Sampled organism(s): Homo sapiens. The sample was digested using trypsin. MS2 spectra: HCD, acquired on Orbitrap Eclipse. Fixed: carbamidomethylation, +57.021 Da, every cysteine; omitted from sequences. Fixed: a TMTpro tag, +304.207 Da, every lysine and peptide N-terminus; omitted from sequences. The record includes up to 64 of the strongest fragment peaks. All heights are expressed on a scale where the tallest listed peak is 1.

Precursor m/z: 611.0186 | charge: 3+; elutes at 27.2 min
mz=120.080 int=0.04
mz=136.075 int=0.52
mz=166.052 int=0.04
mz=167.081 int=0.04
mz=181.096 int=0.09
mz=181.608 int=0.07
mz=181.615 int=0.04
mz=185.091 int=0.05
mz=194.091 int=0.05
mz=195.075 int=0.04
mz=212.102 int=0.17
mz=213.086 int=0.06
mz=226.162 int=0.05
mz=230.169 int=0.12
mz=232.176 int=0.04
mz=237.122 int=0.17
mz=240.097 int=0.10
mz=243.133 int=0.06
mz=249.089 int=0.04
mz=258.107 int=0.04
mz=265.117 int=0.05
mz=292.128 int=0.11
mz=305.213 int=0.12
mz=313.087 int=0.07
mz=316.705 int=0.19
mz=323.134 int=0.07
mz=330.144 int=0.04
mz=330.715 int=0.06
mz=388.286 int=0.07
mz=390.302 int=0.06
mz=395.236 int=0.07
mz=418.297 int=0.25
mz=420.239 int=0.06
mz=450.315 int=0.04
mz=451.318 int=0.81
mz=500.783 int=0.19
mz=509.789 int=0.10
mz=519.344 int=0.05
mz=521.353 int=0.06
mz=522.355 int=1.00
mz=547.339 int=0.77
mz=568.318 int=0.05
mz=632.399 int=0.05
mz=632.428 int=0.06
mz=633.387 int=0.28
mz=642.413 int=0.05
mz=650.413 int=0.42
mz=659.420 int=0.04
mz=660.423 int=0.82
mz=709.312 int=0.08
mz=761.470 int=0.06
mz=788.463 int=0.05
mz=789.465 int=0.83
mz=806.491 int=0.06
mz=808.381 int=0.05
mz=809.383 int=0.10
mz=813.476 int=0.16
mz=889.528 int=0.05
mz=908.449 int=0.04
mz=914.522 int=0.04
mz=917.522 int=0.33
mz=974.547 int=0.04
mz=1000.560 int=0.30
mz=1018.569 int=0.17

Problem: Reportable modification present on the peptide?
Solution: No.

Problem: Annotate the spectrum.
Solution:
y1 451.318
y1^2 226.162
y2 522.355
y3 650.413
y4 813.476
y5 914.522
b1 418.297
b2 547.339
b3 660.423
b4 789.465
b5 917.522
b6 1018.569
y3-H2O 632.399
y3-NH3 633.387
b3-H2O 642.413
b6-H2O 1000.560
a1 390.302
a2 519.344
a3 632.428
a4 761.470
a5 889.528
int. TY-CO 237.122
int. EQ-H2O 240.097
int. EL 243.133
int. EQ 258.107
int. TY 265.117
int. YQ 292.128
imm(Y) 136.075
cleaved tag 305.213

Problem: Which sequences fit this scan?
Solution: LELEQTYQAK - 99%

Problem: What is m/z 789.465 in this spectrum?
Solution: Assignment for m/z 789.465: b4, i.e. the first 4 residues (LELE), charge 1+.

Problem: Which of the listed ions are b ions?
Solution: b1, b2, b3, b4, b5 and b6.